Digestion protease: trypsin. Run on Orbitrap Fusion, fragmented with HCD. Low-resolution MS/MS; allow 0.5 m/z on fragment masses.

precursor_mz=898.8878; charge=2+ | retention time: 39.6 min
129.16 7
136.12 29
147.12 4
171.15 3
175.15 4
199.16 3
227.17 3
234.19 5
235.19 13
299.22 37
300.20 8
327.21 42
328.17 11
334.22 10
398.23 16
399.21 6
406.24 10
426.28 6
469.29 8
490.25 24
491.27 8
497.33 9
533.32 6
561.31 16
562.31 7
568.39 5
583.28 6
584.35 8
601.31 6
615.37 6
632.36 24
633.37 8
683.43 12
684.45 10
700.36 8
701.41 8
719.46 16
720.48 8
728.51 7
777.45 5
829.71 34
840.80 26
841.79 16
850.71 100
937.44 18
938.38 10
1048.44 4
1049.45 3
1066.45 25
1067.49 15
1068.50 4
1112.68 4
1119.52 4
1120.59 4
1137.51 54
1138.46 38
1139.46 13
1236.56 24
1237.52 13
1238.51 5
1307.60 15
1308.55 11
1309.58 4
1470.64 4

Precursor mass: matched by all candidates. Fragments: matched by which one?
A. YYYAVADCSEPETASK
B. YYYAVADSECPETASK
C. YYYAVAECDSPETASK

Answer: C

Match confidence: almost certain, 99%
Annotation:
y11	1137.51
b2	327.21
y11 isotope	1138.46
a2	299.22
y10	1066.45
y12	1236.56
y6	632.36
b3	490.25
y9	937.44
b4	561.31
y7	719.46
y13	1307.60
y10 isotope	1067.49
y12 isotope	1237.52
y13 isotope	1308.55
y9 isotope	938.38
y4	406.24
b3 isotope	491.27
y9++	469.29
y6 isotope	633.37
y7 isotope	720.48
y1-H2O	129.16
b4 isotope	562.31
y6-NH3	615.37
a4	533.32
y2	234.19
y11-NH3	1120.59
y11-H2O	1119.52
y1	147.12
y10-H2O	1048.44
y14	1470.64